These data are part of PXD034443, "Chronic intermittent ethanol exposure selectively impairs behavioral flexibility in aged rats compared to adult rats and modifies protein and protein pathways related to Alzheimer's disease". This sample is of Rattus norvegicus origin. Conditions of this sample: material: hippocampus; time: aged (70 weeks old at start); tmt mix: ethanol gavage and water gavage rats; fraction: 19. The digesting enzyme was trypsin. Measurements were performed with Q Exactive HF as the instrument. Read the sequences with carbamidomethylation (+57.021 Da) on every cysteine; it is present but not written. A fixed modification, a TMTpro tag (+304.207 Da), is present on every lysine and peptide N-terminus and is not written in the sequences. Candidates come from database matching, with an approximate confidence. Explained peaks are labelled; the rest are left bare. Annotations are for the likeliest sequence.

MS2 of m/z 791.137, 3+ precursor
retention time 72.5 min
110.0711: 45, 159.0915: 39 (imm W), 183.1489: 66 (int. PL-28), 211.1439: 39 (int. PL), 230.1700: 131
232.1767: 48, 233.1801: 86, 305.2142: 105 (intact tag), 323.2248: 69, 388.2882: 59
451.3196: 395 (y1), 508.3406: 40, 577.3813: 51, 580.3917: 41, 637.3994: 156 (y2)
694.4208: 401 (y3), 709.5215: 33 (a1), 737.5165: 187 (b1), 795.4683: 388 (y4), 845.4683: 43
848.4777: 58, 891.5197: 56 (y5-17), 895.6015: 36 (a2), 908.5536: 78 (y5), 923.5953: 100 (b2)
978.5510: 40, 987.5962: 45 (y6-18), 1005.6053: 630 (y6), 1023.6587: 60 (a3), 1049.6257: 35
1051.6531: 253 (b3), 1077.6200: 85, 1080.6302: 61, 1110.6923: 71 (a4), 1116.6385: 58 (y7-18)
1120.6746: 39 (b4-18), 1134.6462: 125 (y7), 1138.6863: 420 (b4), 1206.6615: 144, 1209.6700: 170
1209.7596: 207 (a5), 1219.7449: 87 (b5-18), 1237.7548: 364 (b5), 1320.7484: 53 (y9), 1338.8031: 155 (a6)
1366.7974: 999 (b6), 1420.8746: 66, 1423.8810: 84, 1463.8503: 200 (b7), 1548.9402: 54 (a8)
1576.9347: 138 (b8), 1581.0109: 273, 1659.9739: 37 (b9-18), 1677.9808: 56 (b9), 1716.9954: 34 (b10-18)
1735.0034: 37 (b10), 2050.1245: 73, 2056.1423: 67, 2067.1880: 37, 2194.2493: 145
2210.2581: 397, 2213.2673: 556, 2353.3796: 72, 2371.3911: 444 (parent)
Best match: KWQSVEPLTGWK
Match probability: 99%
Matched intensity: 69%
Bond coverage: 11 of 11
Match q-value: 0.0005
Taxon: Rattus norvegicus
Measured neutral mass: 2370.389 Da
Stretches of unproven order: none